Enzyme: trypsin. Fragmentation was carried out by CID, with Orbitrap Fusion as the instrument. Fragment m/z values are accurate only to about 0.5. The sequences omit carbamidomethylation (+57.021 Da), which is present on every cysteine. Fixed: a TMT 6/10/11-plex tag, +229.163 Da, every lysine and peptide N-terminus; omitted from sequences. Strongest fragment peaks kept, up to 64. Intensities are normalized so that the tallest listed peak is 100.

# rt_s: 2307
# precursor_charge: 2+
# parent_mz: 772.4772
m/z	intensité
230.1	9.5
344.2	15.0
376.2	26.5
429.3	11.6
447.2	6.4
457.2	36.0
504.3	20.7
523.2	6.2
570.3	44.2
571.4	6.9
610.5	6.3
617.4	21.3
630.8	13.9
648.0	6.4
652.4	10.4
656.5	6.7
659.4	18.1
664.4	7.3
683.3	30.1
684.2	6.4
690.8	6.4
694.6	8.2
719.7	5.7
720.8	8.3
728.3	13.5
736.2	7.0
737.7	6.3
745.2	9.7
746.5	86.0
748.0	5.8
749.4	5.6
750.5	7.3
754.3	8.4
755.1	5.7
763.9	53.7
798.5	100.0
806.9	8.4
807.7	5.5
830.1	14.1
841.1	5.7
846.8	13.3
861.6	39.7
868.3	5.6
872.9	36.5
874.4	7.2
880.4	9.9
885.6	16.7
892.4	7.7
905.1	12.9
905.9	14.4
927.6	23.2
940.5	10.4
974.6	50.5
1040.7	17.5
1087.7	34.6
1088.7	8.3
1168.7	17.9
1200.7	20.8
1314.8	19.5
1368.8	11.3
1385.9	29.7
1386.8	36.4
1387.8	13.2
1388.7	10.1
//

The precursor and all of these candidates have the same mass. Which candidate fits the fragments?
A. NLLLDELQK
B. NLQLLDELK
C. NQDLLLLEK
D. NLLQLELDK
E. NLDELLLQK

A fits best.

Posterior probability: 99%
Peaks accounted for: y1 at 376.2, y2 at 504.3, y3 at 617.4, y4 at 746.5, y5 at 861.6, y6 at 974.6, y7 at 1087.7, y8 at 1200.7, b1 at 344.2, b2 at 457.2, b3 at 570.3, b4 at 683.3, b5 at 798.5, b6 at 927.6, b7 at 1040.7, b8 at 1168.7, a2 at 429.3, parent-H2O 2+ at 763.9, b3 iso1 at 571.4, b4 iso1 at 684.2, y7 iso1 at 1088.7